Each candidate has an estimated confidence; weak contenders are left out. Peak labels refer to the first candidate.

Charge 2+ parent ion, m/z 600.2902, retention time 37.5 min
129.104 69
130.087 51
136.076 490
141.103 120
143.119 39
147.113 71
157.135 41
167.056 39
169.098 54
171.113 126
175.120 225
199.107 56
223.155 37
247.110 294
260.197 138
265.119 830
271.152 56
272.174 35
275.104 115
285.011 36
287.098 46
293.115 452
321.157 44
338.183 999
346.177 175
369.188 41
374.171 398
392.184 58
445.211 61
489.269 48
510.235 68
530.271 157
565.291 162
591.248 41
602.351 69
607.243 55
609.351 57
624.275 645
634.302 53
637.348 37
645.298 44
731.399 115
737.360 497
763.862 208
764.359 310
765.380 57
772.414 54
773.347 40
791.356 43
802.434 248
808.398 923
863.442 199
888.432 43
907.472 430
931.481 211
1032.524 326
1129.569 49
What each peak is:
| m/z | ion |
|---|---|
| 136.076 | immonium Y |
| 143.119 | internal-VA-CO |
| 171.113 | internal-VA |
| 175.120 | y1 |
| 265.119 | a2 |
| 275.104 | b2-H2O |
| 287.098 | internal-NGD |
| 293.115 | b2 |
| 321.157 | y2-NH3 |
| 338.183 | y2 |
| 369.188 | y6++ |
| 374.171 | b3-H2O |
| 392.184 | b3 |
| 445.211 | b4-H2O |
| 510.235 | y4 |
| 607.243 | y5-NH3 |
| 624.275 | y5 |
| 737.360 | y6 |
| 808.398 | y7 |
| 907.472 | y8 |
Proposed peptide: EYVAINGDYR
Match probability: 99%
PTMs: none | Chemical formula: C53H78N14O18 | Precursor mass error: +3.3 ppm | Explained intensity: 63% | From protein: Arginine biosynthesis bifunctional protein ArgJ (argJ, Q57AV8) | Position in protein: 403-412 | Neutral mass: 1198.566 Da | Residues whose order the peaks leave open: E1-Y2, G7-D8
Probable second peptide in the scan: APTEAELNDLK (2+), giving y1 147.113, b2 169.098, y2 260.197, y4 489.269, y5 602.351, y6 731.399, y7 802.434, y8 931.481, y9 1032.524

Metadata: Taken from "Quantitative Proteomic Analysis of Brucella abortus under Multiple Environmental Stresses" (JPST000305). The sample under study is from Brucella abortus. The proteins were cleaved with trypsin. Instrument | Q Exactive.